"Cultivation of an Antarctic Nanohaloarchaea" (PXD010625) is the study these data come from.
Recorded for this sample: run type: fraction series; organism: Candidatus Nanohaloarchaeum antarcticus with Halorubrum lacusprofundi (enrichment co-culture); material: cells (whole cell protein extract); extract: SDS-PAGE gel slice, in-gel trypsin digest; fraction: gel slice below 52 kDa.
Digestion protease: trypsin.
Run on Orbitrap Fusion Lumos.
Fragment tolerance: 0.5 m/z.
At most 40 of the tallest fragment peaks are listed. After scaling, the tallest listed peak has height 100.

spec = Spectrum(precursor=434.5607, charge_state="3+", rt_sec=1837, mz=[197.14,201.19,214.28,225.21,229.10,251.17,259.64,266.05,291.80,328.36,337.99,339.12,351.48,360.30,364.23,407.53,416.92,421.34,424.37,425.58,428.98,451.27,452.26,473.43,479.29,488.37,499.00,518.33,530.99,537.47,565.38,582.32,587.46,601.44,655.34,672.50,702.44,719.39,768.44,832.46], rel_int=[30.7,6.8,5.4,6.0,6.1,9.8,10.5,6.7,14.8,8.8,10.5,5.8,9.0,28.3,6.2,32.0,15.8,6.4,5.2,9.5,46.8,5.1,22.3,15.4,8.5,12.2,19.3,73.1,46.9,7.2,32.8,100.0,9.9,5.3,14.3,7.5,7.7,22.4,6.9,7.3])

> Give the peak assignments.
{"337.99": "y2", "582.32": "y4", "291.80": "y4²⁺", "719.39": "y5", "360.30": "y5²⁺", "832.46": "y6", "416.92": "y6²⁺", "473.43": "y7²⁺", "530.99": "y8²⁺", "587.46": "y9²⁺", "225.21": "b2-NH3", "452.26": "b4-H2O", "214.28": "a2", "565.38": "b5-H2O or y4-NH3", "428.98": "prec-H2O³⁺"}

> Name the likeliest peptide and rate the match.
QLDLLHPM[+15.9949]YR (0.99)

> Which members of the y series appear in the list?
y2, y4, y5, y6, y7, y8 and y9.

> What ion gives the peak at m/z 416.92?
m/z 416.92, ion y6²⁺, the last 6 residues (LHPMYR), charge 2+.

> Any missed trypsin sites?
None present.

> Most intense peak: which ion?
Identity of m/z 582.32: y4 - the last 4 residues (PMYR), charge 1+.